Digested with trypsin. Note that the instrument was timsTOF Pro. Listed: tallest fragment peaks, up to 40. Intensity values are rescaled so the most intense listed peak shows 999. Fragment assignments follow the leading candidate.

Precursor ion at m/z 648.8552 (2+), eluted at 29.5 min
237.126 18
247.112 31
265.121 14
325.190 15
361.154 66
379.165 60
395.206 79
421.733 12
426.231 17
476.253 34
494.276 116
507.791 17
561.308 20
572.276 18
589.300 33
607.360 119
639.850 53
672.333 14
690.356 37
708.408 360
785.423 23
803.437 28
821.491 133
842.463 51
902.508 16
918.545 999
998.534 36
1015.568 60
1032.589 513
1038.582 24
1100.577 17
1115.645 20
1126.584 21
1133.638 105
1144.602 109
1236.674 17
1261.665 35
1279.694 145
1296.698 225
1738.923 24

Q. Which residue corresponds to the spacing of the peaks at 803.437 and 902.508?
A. It works out to 99.071, which fits valine (V) (residue mass 99.068).

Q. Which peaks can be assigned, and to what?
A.
395.21  y3+ +GYR
494.28  y4+ +V
607.36  y5+ +I
708.41  y6+ +T
821.49  y7+ +I
918.55  y8+ +P
1032.59  y9+ +N
1133.64  y10+ +T
265.12  b2+ +YT
379.17  b3+ +N
589.30  b5+ +PI
690.36  b6+ +T
803.44  b7+ +I
902.51  b8+ +V
1015.57  y9-NH3+
507.79  y9-H2O++
247.11  b2-H2O+
361.15  b3-H2O+
572.28  b5-NH3+
672.33  b6-H2O+
785.42  b7-H2O+
237.13  a2+
561.31  a5+
639.85  precursor-H2O++
1296.70  precursor+
325.19  internal-NPI

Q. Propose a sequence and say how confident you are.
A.
- YTNPITIVGYR, firm